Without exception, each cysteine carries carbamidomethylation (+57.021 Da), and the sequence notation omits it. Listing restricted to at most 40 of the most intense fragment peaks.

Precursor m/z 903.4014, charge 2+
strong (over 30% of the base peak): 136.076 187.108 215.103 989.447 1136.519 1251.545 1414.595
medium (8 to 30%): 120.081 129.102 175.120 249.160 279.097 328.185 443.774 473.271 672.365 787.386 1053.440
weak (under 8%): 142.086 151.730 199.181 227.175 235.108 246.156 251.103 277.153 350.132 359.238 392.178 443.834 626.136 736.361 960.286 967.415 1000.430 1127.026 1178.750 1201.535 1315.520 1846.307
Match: DVIYDFSDDEM[Oxidation]TLAR
Conf.: 99%
PTMs: oxidation on M11; Formula: C77H116N18O30S; Theoretical neutral mass: 1804.7825 Da; Error: +3.2 ppm; Matched intensity: 77%; Cleavages seen: 7 of 14; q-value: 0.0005; From protein: Aminopeptidase (FUT82_05880, A0A0B7GV72); Residues: 52-66; Precursor neutral mass: 1804.788 Da
Fragment matches: {"215.103": "b2", "187.108": "a2", "989.447": "y9-CH4SO", "1251.545": "y11-CH4SO", "136.076": "imm(Y)", "1136.519": "y10-CH4SO", "175.120": "y1", "120.081": "imm(F)", "787.386": "y7-CH4SO", "328.185": "b3", "249.160": "int IY-CO", "672.365": "y6-CH4SO", "1053.440": "y9", "279.097": "int YD", "392.178": "int IYD", "235.108": "int FS", "251.103": "int YD-CO", "277.153": "int IY", "736.361": "y6", "350.132": "int DFS", "359.238": "y3", "246.156": "y2"}

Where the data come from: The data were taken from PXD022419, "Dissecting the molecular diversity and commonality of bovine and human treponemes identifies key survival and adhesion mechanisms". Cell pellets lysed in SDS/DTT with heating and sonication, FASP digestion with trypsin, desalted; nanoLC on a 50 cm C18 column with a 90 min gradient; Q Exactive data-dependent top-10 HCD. Proteolysis was carried out with trypsin. Spectra from Q Exactive.